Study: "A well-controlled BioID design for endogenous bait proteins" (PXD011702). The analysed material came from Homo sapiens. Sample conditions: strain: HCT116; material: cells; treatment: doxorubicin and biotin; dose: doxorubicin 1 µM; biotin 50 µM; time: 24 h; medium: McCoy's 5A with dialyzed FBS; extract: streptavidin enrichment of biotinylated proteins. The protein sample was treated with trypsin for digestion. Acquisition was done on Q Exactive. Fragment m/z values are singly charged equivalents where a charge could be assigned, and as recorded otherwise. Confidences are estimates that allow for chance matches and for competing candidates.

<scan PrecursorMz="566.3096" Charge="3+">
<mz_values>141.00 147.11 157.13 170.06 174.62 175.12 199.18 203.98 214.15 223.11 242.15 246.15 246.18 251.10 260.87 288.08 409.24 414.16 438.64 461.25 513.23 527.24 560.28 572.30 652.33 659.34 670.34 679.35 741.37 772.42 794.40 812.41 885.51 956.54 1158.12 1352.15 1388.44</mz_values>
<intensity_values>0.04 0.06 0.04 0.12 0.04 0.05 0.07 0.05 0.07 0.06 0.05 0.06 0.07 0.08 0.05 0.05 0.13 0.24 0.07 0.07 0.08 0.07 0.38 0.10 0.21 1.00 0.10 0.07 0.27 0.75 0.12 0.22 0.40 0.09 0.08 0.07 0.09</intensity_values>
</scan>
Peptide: QILEDAAALISYYVK (confidence 99%)
Mods: none | Chemical formula: C79H125N17O24 | Mass error: -0.8 ppm | Matched intensity: 72% | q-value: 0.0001 | Protein: Paired amphipathic helix protein Sin3b (SIN3B, O75182) | Measured neutral mass: 1695.907 Da
Annotation:
mz,ion
147.11,y(1) +K
246.18,y(2) +V
409.24,y(3) +Y
572.30,y(4) +Y
659.34,y(5) +S
772.42,y(6) +I
885.51,y(7) +L
956.54,y(8) +A
242.15,b(2) +QI
670.34,b(6)
741.37,b(7) +A
812.41,b(8) +A
652.33,b(6)-H2O
794.40,b(8)-H2O
214.15,a(2)
223.11,int(SY-CO)
251.10,int(SY)
414.16,int(SYY)